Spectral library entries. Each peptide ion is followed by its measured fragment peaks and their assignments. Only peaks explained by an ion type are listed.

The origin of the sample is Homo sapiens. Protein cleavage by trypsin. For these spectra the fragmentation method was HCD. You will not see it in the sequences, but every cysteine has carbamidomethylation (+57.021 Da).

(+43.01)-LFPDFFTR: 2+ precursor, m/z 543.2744
```
120.081:0.582 "imm F"
129.102:0.354 "a(1)"
157.097:0.352 "b(1)"
158.093:0.027 "y(1)-NH3"
175.119:0.126 "y(1)"
185.092:0.079 "int(PD-CO)"
213.087:0.194 "int(PD)"
235.108:0.014 "int(DF-CO)"
245.129:0.013 "int(FP)"
259.140:0.060 "y(2)-NH3"
263.103:0.011 "int(DF)"
267.149:0.031 "int(FF-CO)"
276.166:0.047 "y(2)"
295.145:0.030 "int(FF)"
304.166:0.050 "b(2)"
360.155:0.141 "int(FPD)"
391.695:0.229 "y(6)^2+"
406.208:0.036 "y(3)-NH3"
423.234:0.132 "y(3)"
507.223:0.035 "int(FPDF)"
553.274:0.020 "y(4)-NH3"
570.303:0.731 "y(4)"
668.306:0.031 "y(5)-NH3"
685.330:0.484 "y(5)"
765.357:0.054 "y(6)-NH3"
782.383:1.000 "y(6)"
912.423:0.017 "y(7)-NH3"
929.451:0.112 "y(7)"
```
P(correct): 99%

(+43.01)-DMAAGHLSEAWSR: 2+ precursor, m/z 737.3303
```
159.092:0.156 "imm W"
167.093:0.180 "int(GH-CO)"
175.119:0.438 "y(1)"
195.088:0.202 "int(GH)"
201.123:0.095 "int(LS)"
223.155:0.091 "int(HL-CO)"
245.125:0.084 "y(2)-NH3"
251.150:0.100 "int(HL)"
262.086:0.146 "a(2)"
262.151:0.095 "y(2)"
266.125:0.160 "int(AGH)"
290.081:0.628 "b(2)"
308.172:0.083 "int(GHL)"
337.162:0.095 "int(AAGH)"
361.118:0.589 "b(3)"
432.154:0.125 "b(4)"
493.246:0.283 "y(8)^2+"
519.268:0.307 "y(4)"
521.757:0.173 "y(9)^2+"
557.275:0.157 "y(10)^2+"
592.795:0.127 "y(11)^2+"
598.240:0.123 "a(6)"
626.238:0.123 "b(6)"
648.310:0.193 "y(5)"
658.314:0.106 "y(12)^2+"
735.344:1.000 "y(6)"
848.428:0.855 "y(7)"
985.486:0.381 "y(8)"
1042.508:0.708 "y(9)"
1113.546:0.470 "y(10)"
1184.586:0.206 "y(11)"
```
P(correct): 99%

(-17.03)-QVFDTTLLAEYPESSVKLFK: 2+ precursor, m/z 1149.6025
```
120.081:0.168 "imm F"
129.103:0.035 "y(1)-H2O"
130.086:0.025 "y(1)-NH3"
147.113:0.050 "y(1)"
263.103:0.071 "int(FD)"
407.267:0.065 "y(3)"
473.203:0.153 "b(4)"
535.357:0.088 "y(4)"
556.240:0.142 "b(5)-H2O"
574.249:0.379 "b(5)"
628.332:0.054 "int(PESSVK)"
657.286:0.861 "b(6)-H2O"
675.298:0.169 "b(6)"
770.373:1.000 "b(7)-H2O"
788.379:0.177 "b(7)"
808.488:0.089 "y(7)"
901.477:0.299 "b(8)"
972.499:0.147 "b(9)"
1034.586:0.679 "y(9)"
1197.651:0.402 "y(10)"
1326.694:0.452 "y(11)"
1397.732:0.697 "y(12)"
1510.819:0.431 "y(13)"
1623.912:0.089 "y(14)"
```
P(correct): 99%

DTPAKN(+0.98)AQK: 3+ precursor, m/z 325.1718
```
101.108:0.037 "imm K"
129.103:1.000 "y(1)-H2O"
130.087:0.223 "y(1)-NH3"
147.114:0.275 "y(1)"
189.088:0.604 "a(2)"
217.083:0.146 "b(2)"
253.146:0.074 "y(7)^3+"
257.162:0.037 "y(2)-H2O"
258.145:0.162 "y(2)-NH3"
275.173:0.037 "y(2)"
297.196:0.032 "int(PAK)"
315.168:0.035 "int(AKN(+0.98))"
330.689:0.095 "y(6)^2+"
346.211:0.066 "y(3)"
370.703:0.054 "y(7)-NH3^2+"
379.215:0.507 "y(7)^2+"
412.223:0.040 "int(PAKN(+0.98))"
444.211:0.032 "y(4)-NH3"
461.237:0.119 "y(4)"
589.333:0.134 "y(5)"
643.345:0.031 "y(6)-NH3"
660.369:0.187 "y(6)"
```
P(correct): 98%

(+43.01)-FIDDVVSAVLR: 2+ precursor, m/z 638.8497
```
120.081:0.850 "imm F"
163.087:0.872 "a(1)"
175.119:0.205 "y(1)"
187.108:0.052 "int(VS)"
191.082:0.820 "b(1)"
201.124:0.051 "int(ID-CO)"
229.118:0.056 "int(ID)"
240.133:0.051 "int(VSA-H2O)"
258.145:0.083 "int(VSA)"
271.176:0.137 "y(2)-NH3"
276.172:0.048 "a(2)"
288.204:0.086 "y(2)"
304.166:0.206 "b(2)"
330.129:0.041 "int(DDV)"
344.145:0.309 "int(IDD)"
370.243:0.037 "y(3)-NH3"
429.198:0.035 "int(DDVV)"
458.308:0.149 "y(4)"
528.312:0.050 "y(5)-NH3"
534.220:0.157 "b(4)"
545.340:0.511 "y(5)"
644.409:0.694 "y(6)"
743.478:0.328 "y(7)"
858.505:0.377 "y(8)"
955.527:0.125 "y(9)-H2O"
973.532:1.000 "y(9)"
1086.616:0.358 "y(10)"
```
P(correct): 99%